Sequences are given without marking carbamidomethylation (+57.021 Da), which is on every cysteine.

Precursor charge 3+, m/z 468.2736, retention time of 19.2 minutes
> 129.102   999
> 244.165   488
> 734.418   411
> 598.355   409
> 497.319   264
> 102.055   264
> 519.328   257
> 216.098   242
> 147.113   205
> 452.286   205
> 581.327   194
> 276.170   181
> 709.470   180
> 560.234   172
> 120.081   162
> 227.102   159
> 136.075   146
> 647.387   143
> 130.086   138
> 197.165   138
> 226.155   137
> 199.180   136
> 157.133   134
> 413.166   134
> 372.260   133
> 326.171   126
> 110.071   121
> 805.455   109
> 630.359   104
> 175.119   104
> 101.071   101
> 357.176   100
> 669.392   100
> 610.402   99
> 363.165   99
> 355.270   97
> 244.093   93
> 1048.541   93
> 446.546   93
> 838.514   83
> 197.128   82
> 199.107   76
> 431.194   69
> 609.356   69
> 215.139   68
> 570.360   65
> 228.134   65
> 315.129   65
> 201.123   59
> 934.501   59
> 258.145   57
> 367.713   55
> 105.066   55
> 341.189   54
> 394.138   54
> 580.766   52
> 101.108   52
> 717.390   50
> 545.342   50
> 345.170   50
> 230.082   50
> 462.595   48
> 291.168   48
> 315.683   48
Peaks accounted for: 101.071 Q immonium; 101.108 a1; 102.055 E immonium; 120.081 F immonium; 129.102 y1-H2O; 130.086 y1-NH3; 147.113 y1; 216.098 SQ internal; 226.155 b4-H2O^2; 228.134 IN internal; 244.093 NE internal; 244.165 y2; 276.170 FK internal; 291.168 b5-NH3^2; 315.129 NEA internal; 315.683 y5-NH3^2; 355.270 b3; 357.176 INE internal; 363.165 SQF internal; 367.713 y6^2; 372.260 y3; 452.286 b4-NH3; 462.595 prec-NH3^3; 519.328 y4; 570.360 a5; 598.355 b5; 630.359 y5-NH3; 647.387 y5; 669.392 b6; 717.390 y6-NH3; 734.418 y6; 805.455 y7; 934.501 y8; 1048.541 y9
Peptide call: KIINEASQFKPK
Reliability: 0.99
Mods: none; Precursor error: +0.7 ppm; Share of listed intensity explained: 65%; Bond coverage: 9 of 11; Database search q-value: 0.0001; Source protein: Cardiomyopathy-associated protein 5 (CMYA5, Q8N3K9); Protein's organism: Homo sapiens; Precursor neutral mass: 1401.799 Da; Order taken from the database: K1-I3

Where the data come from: The sample under study is from Homo sapiens. Conditions of this sample: material: right atrium biopsy; clinical group: mitral valve regurgitation; fraction: 5. The digest was prepared with trypsin. The fragmentation method was HCD, and the measurements were made on Q Exactive.